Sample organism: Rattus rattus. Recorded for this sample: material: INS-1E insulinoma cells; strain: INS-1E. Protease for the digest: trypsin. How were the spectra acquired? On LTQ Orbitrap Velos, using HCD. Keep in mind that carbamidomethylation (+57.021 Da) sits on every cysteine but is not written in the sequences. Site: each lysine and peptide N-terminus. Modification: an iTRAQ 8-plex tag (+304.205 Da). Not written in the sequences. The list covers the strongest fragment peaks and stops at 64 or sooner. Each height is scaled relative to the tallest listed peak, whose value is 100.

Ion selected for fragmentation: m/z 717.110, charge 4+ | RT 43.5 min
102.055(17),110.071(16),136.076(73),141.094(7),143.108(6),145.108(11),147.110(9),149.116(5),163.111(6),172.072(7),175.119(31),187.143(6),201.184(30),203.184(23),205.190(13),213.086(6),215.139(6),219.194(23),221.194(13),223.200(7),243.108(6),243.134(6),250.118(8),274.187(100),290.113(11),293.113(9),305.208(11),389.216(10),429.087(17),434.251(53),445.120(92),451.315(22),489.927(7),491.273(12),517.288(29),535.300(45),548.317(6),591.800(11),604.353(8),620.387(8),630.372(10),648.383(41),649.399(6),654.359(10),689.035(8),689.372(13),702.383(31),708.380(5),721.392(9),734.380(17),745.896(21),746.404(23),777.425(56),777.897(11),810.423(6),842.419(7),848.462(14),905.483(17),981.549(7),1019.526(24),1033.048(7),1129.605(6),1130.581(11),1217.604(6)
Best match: ETLEAGNYESPM(ox)ELCKDVR (near certain)
Chemical formula: C107[13C]14H197N31[15N]2O42S2
Calculated monoisotopic mass: 2864.4146 Da
Matched intensity: 62%
Cleavages seen: 14 of 18
Observed mass: 2864.411 Da
Order taken from the database: P11-L14, C15-K16
Fragment annotation: 102.055 [immonium E] | 136.076 [immonium Y] | 172.072 [int(GN)] | 175.119 [y1] | 187.143 [int(TL-CO)] | 215.139 [int(TL)] | 243.108 [int(AGN)] | 243.134 [int(LE)] | 274.187 [y2] | 293.113 [int(YE)] | 305.208 [cleaved tag] | 389.216 [y3] | 434.251 [b1] | 489.927 [y9^3+] | 491.273 [y5^2+] | 517.288 [b2-H2O] | 535.300 [b2] | 620.387 [a3] | 630.372 [b3-H2O] | 648.383 [b3] | 702.383 [y9-CH4SO^2+] | 734.380 [y9^2+] | 745.896 [y10-CH4SO^2+] | 746.404 [y10-CH4SO^2+ isotope] | 777.425 [b4] | 777.897 [y10^2+] | 810.423 [y11-CH4SO^2+] | 842.419 [y11^2+] | 848.462 [b5] | 905.483 [b6] | 981.549 [y5] | 1019.526 [b7]